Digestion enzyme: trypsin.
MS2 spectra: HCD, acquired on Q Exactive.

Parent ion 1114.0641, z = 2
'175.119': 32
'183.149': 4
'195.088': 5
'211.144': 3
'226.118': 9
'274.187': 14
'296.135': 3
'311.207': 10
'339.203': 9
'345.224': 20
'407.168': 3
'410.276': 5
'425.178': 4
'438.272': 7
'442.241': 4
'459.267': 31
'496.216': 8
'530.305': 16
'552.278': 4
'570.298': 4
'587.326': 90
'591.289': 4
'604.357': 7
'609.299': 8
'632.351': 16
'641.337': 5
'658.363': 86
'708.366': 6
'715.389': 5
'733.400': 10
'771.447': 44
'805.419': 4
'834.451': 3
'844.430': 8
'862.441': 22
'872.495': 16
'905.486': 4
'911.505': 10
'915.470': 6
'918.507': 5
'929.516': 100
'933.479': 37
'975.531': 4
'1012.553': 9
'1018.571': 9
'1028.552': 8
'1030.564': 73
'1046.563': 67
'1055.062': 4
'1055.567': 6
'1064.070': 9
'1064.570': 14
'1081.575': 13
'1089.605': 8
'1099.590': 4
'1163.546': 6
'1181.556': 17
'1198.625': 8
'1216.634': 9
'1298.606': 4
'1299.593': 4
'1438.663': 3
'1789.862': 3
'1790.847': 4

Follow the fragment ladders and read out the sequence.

Given a precursor m/z of 1114.0641 and a charge of 2+, the neutral mass equals 2226.114 Da.

For the y series, read from the C-terminus and start from water plus a proton (19.018):
y1 175.119: +156.101 = R
y2 274.187: +99.068 = V
y3 345.224: +71.037 = A
y4 459.267: +114.043 = N
y5 530.305: +71.038 = A
y6 587.326: +57.021 = G
y7 658.363: +71.037 = A
y8 771.447: +113.084 = L/I
y9 872.495: +101.048 = T
y10 929.516: +57.021 = G
y11 1030.564: +101.048 = T
y12 1181.556: +150.992 = C(+47.98)
y ion 1789.862: +608.306 = a stretch of undetermined residues
Subtract the last y ion from the whole peptide (MH+): 437.26 = a stretch of undetermined residues

b ladder (N-terminus first), start = proton (1.007):
b ion 226.118: +225.111 = possibly P + Q (order not shown)
b ion 339.203: +113.085 = L/I
b ion 438.272: +99.069 = V
b ion 632.351: +194.079 = possibly G + H (order not shown)
b ion 733.400: +101.049 = T
b ion 862.441: +129.041 = E
b ion 933.479: +71.038 = A
b ion 1046.563: +113.084 = L/I
b ion 1298.606: +252.043 = a stretch of undetermined residues

Result: [gap 225.111]LV[gap 194.079]TEALC(triox)TGTLAGANAVR, incomplete where a mass is shown. L = Leu or Ile.

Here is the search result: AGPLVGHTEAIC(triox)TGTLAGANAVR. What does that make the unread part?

- AGP: calculated 225.111, observed 225.111
- GH: calculated 194.080, observed 194.079
Calculated mass 2226.106 Da; observed 2226.114 Da.

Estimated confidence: strong
Fragment annotation: y(1) = 175.12, internal-PL-CO = 183.15, internal-GH = 195.09, internal-PL = 211.14, b(3) = 226.12, y(2) = 274.19, internal-GHT = 296.14, a(4) = 311.21, b(4) = 339.20, y(3) = 345.22, a(5) = 410.28, internal-GHTE = 425.18, b(5) = 438.27, y(4)-NH3 = 442.24, y(4) = 459.27, y(5) = 530.31, y(6)-NH3 = 570.30, y(6) = 587.33, a(7) = 604.36, b(7) = 632.35, y(7)-NH3 = 641.34, y(7) = 658.36, b(8)-H2O = 715.39, b(8) = 733.40, y(8) = 771.45, a(9) = 834.45, b(9)-H2O = 844.43, b(9) = 862.44, y(9) = 872.50, a(10) = 905.49, y(10)-H2O = 911.51, b(10)-H2O = 915.47, y(10) = 929.52, b(10) = 933.48, y(11)-H2O = 1012.55, a(11) = 1018.57, b(11)-H2O = 1028.55, y(11) = 1030.56, b(11) = 1046.56, y(12)-H2O = 1163.55, y(12) = 1181.56, b(13) = 1298.61, b(15)-H2O = 1438.66, y(18) = 1789.86